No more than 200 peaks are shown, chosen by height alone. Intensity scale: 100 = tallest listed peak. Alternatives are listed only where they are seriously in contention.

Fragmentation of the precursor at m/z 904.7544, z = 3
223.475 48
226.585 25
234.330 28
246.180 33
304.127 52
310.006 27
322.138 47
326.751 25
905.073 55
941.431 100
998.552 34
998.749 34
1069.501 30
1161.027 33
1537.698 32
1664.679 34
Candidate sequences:
1) SSFAC(cam)GGTAKDGFIMLQGDHRDDVK 0.60
Peak annotations: 246.180 is y2, 941.431 is y8, 1069.501 is y9, 322.138 is b3, 304.127 is b3-H2O

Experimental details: Species: Nitrososphaera viennensis EN76. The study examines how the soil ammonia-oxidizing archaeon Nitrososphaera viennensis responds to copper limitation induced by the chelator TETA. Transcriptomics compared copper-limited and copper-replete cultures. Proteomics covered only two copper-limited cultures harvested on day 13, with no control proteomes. Conditions of this sample: strain: EN76; material: cells; treatment: copper limitation (TETA chelator); time: 13 days; extract: TRIzol protein extract. Digestion protease: trypsin. Note that the instrument was Q Exactive Plus. Fragment peaks have been charge-reduced to 1+ wherever their charge could be determined.